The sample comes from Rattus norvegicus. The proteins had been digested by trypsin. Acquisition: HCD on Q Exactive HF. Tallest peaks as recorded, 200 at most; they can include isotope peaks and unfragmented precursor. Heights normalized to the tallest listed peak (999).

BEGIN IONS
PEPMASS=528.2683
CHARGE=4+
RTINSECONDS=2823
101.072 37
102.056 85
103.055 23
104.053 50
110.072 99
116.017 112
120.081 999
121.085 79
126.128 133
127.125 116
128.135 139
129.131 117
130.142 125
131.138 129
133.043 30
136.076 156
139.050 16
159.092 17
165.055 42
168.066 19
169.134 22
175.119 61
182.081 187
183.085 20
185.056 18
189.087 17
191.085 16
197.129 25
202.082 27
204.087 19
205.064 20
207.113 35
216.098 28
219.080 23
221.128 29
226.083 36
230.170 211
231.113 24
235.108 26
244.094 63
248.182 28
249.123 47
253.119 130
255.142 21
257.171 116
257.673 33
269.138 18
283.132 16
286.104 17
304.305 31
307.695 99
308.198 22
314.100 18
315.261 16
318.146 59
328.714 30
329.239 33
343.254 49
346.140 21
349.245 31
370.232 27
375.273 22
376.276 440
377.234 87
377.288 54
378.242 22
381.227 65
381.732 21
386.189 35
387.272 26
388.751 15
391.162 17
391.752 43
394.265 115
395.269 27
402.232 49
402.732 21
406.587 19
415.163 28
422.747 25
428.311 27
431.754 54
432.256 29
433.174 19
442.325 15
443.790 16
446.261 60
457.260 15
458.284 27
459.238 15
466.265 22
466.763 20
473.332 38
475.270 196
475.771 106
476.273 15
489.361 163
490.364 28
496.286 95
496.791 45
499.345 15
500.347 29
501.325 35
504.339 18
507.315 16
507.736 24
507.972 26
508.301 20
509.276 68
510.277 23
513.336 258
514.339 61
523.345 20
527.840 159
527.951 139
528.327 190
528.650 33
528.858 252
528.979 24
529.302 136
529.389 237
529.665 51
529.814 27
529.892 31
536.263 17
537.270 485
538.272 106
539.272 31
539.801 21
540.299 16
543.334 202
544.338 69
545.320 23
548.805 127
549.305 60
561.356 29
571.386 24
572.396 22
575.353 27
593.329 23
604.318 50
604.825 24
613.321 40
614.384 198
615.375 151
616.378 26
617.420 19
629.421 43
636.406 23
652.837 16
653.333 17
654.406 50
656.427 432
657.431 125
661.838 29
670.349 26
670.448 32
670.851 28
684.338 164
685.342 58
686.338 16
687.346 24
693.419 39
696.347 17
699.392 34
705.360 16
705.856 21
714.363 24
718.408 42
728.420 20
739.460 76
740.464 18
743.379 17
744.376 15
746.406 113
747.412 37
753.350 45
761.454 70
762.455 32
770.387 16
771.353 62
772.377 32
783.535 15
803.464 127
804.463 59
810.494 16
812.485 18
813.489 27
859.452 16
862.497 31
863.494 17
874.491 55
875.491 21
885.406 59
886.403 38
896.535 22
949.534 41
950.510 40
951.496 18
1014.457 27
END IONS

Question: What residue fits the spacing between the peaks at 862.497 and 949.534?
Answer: Taking the difference yields 87.037, in agreement with serine (S), residue mass 87.032.

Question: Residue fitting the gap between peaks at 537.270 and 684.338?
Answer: The spacing of 147.068 matches phenylalanine (F), whose residue mass is 147.068.

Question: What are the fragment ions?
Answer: 376.276 is y1 +K[TMT6plex]; 513.336 is y2 +H; 257.171 is y2(2+); 614.384 is y3 +T; 307.695 is y3(2+); 761.454 is y4 +F; 381.227 is y4(2+); 862.497 is y5 +T; 431.754 is y5(2+); 949.534 is y6 +S; 475.270 is y6(2+); 548.805 is y7(2+) +F; 613.321 is y8(2+) +E; 670.349 is y9(2+) +N; 537.270 is b2 +[TMT6plex]-FC[Carbamidomethyl]; 684.338 is b3 +F; 885.406 is b5 +SN; 1014.457 is b6 +E; 422.747 is y5-H2O(2+); 466.265 is y6-H2O(2+); 539.801 is y7-H2O(2+); 604.318 is y8-H2O(2+); 661.838 is y9-NH3(2+); 349.245 is a1; 509.276 is a2; 189.087 is int ST; 202.082 is int SN; 207.113 is int FS-CO; 216.098 is int NE-CO; 221.128 is int TF-CO; 226.083 is int NE-H2O; 231.113 is int TF-H2O; 235.108 is int FS; 244.094 is int NE; 249.123 is int TF; 391.162 is int NEF; 102.056 is imm. E; 110.072 is imm. H; 120.081 is imm. F; 133.043 is imm. C(cam); 230.170 is cleaved tag; 126.128 is tag reporter; 127.125 is tag reporter; 128.135 is tag reporter; 129.131 is tag reporter; 130.142 is tag reporter; 131.138 is tag reporter; 121.085 is imm. F 13C; 257.673 is y2(2+) 13C; 308.198 is y3(2+) 13C; 381.732 is y4(2+) 13C; 432.256 is y5(2+) 13C; 466.763 is y6-H2O(2+) 13C; 475.771 is y6(2+) 13C; 476.273 is y6(2+) 13C2; 510.277 is a2 13C; 514.339 is y2 13C; 538.272 is b2 13C; 539.272 is b2 13C2; 540.299 is y7-H2O(2+) 13C; 549.305 is y7(2+) 13C; 670.851 is y9(2+) 13C; 685.342 is b3 13C; 762.455 is y4 13C; 863.494 is y5 13C; 886.403 is b5 13C

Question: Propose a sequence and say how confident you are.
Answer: [TMT6plex]-FC[Carbamidomethyl]FSNEFSTFTHK[TMT6plex] (prob. 0.99)

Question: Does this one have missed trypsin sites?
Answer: No site was missed.

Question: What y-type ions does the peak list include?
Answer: y1, y2, y3, y4, y5, y6, y7, y8 and y9.

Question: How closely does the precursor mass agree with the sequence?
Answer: A theoretical m/z of 528.2672 puts the error at +2.2 ppm.

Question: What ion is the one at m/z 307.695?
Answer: m/z 307.695 is due to y3(2+), that is, the last 3 residues (THK), charge 2+.